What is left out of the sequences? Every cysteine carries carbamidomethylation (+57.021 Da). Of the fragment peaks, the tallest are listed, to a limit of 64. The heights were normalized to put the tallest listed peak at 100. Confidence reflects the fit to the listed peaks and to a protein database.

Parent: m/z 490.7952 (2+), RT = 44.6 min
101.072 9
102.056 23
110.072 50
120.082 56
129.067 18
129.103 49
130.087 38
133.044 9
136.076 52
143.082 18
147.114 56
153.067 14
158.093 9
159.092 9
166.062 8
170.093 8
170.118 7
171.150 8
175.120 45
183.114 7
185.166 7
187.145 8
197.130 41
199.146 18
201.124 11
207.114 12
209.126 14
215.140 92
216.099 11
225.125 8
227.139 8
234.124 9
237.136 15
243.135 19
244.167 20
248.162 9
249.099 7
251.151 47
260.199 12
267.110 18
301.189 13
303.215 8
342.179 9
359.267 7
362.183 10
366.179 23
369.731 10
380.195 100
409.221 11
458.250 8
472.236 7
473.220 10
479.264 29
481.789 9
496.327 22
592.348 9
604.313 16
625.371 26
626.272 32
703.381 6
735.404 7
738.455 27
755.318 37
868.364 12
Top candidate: EIIEHVIK (confidence 99%)
PTMs: none
Formula: C45H77N11O13
Monoisotopic mass: 979.5702 Da
Explained intensity: 48%
Bond coverage: 6 of 7
Protein match: S-adenosylmethionine synthase (SAM2, A0A1D8PF68)
Order not shown by the fragments: E1-I2
Fragment annotation: y1 +K 147.114 | y2 +I 260.199 | y3 +V 359.267 | y4 +H 496.327 | y5 +E 625.371 | y6 +I 738.455 | y6(2+) 369.731 | b2 +EI 243.135 | y1-H2O 129.103 | y1-NH3 130.087 | b2-H2O 225.125 | b5-H2O 604.313 | b6-H2O 703.381 | a1 102.056 | a2 215.140 | parent-H2O(2+) 481.789 | int. IEH-H2O 362.183 | int. EHV 366.179 | int. IEH 380.195 | int. IEHV 479.264 | imm(H) 110.072

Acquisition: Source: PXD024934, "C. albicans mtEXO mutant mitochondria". Sample organism: Candida albicans. Sample details: material: isolated mitochondria; extract: FASP trypsin digest. Digestion: trypsin. Fragment spectra were generated by HCD and measured on LTQ Orbitrap Elite.